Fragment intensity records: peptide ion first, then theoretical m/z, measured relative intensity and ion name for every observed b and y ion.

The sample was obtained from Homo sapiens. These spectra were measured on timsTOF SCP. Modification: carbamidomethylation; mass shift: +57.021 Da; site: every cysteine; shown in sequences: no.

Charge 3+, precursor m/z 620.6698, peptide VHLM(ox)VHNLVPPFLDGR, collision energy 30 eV
mz 424.216 abund 1000 [b(7) 2+]
mz 401.216 abund 905 [y(7) 2+]
mz 801.425 abund 862 [y(7)]
mz 960.508 abund 561 [b(8)]
mz 497.254 abund 535 [b(4)]
mz 704.373 abund 276 [y(6)]

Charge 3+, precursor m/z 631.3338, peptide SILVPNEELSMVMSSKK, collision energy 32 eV
mz 580.312 abund 1000 [y(5)]
mz 789.897 abund 970 [y(14) 2+]
mz 505.772 abund 956 [y(9) 2+]
mz 740.363 abund 881 [y(13) 2+]
mz 846.439 abund 771 [y(15) 2+]
mz 314.207 abund 704 [b(3)]
mz 810.421 abund 526 [y(7)]
mz 362.240 abund 444 [y(3)]
mz 897.453 abund 422 [y(8)]
mz 449.272 abund 170 [y(4)]

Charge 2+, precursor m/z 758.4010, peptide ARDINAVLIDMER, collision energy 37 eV
mz 663.313 abund 1000 [y(5)]
mz 740.405 abund 896 [b(7)]
mz 641.337 abund 872 [b(6)]
mz 435.202 abund 721 [y(3)]
mz 966.573 abund 593 [b(9)]
mz 875.466 abund 360 [y(7)]
mz 570.299 abund 256 [b(5)]

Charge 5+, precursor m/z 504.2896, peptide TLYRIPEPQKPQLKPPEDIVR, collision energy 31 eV
mz 387.271 abund 1000 [y(3)]
mz 825.446 abund 701 [y(7)]
mz 647.388 abund 680 [b(5)]
mz 953.541 abund 474 [y(8)]
mz 728.394 abund 299 [y(6)]

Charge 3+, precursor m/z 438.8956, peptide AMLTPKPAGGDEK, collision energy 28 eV
mz 673.315 abund 1000 [y(7)]
mz 500.259 abund 583 [y(10) 2+]
mz 401.209 abund 471 [y(8) 2+]
mz 556.801 abund 421 [y(11) 2+]
mz 449.735 abund 387 [y(9) 2+]
mz 505.225 abund 387 [y(5)]
mz 337.161 abund 379 [y(7) 2+]
mz 391.182 abund 379 [y(3)]
mz 576.262 abund 312 [y(6)]
mz 448.204 abund 296 [y(4)]
mz 801.410 abund 267 [y(8)]
mz 276.155 abund 250 [y(2)]
mz 898.463 abund 217 [y(9)]

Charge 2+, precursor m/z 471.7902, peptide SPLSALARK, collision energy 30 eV
mz 645.404 abund 1000 [y(6)]
mz 558.372 abund 651 [y(5)]
mz 298.176 abund 439 [b(3)]
mz 569.329 abund 353 [b(6)]
mz 456.245 abund 330 [b(5)]
mz 374.251 abund 308 [y(3)]
mz 487.335 abund 253 [y(4)]
mz 758.488 abund 218 [y(7)]
mz 385.208 abund 202 [b(4)]
mz 855.541 abund 112 [y(8)]
mz 303.214 abund 67 [y(2)]

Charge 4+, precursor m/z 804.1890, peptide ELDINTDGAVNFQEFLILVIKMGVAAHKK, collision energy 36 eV
mz 963.074 abund 1000 [y(17) 2+]
mz 704.447 abund 652 [y(13) 2+]
mz 834.523 abund 608 [y(15) 2+]
mz 858.384 abund 588 [b(8)]
mz 760.989 abund 564 [y(14) 2+]
mz 899.045 abund 456 [y(16) 2+]
mz 541.829 abund 427 [y(10) 2+]
mz 710.431 abund 417 [y(7)]
mz 686.336 abund 392 [b(6)]
mz 243.134 abund 382 [b(2)]
mz 841.471 abund 363 [y(8)]
mz 1093.630 abund 353 [y(19) 2+]
mz 647.905 abund 348 [y(12) 2+]
mz 358.161 abund 323 [b(3)]
mz 801.362 abund 323 [b(7)]
mz 585.288 abund 319 [b(5)]
mz 1028.490 abund 319 [b(10)]
mz 471.245 abund 284 [b(4)]
mz 969.566 abund 230 [y(9)]
mz 929.421 abund 167 [b(9)]